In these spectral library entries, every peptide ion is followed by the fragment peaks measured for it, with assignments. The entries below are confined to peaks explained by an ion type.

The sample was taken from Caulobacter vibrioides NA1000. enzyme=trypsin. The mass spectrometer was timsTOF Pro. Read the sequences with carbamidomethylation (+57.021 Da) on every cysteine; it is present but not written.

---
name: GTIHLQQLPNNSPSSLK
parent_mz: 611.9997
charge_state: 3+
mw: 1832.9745
mz_values: [434.2579, 437.2460, 437.7362, 463.7303, 485.7780, 522.3037, 528.7911, 529.2886, 531.3162, 618.3410, 650.3656, 732.3863, 750.4293, 778.4194, 829.4070, 835.4271, 846.4258, 891.4995, 926.4702, 943.4846, 1833.9740]
intensity_values: [0.04, 0.05, 0.04, 0.09, 0.04, 0.09, 0.04, 0.05, 0.06, 0.13, 0.07, 0.11, 0.05, 0.50, 0.06, 0.05, 0.09, 0.25, 0.08, 1.00, 0.18]
ion: ["y4", "b8-H2O²⁺", "b8-NH3²⁺", "y9-NH3²⁺", "b9-H2O²⁺", "b5", "y10²⁺", "y10²⁺ 13C", "y5", "y6", "b6", "y7", "a7", "b7", "y8-NH3", "b16-H2O²⁺", "y8", "b8", "y9-NH3", "y9", "parent"]
Probability correct: 99%

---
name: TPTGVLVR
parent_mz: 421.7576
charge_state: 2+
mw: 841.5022
mz_values: [258.1457, 282.1485, 370.2479, 387.2713, 486.3401, 543.3617, 626.3994, 644.4071, 741.4633]
intensity_values: [0.02, 0.03, 0.03, 0.12, 0.03, 0.64, 0.05, 1.00, 0.33]
ion: ["int. TGV", "b3-H2O", "y3-NH3", "y3", "y4", "y5", "y6-H2O", "y6", "y7"]
Probability correct: 99%

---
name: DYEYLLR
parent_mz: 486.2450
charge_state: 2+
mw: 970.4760
mz_values: [251.1015, 261.0833, 265.1186, 271.1742, 288.2026, 293.1119, 384.2613, 401.2858, 408.1357, 519.2807, 564.3504, 571.1979, 675.3790, 676.3588, 693.3917, 856.4509]
intensity_values: [0.57, 0.02, 0.05, 0.07, 0.12, 0.06, 0.02, 0.32, 0.06, 0.02, 1.00, 0.03, 0.18, 0.03, 0.89, 0.02]
ion: ["a2", "b2-H2O", "int. YE-CO", "y2-NH3", "y2", "int. YE", "y3-NH3", "y3", "b3", "int. EYLL", "y4", "b4", "y5-H2O", "y5-NH3", "y5", "y6"]
Probability correct: 99%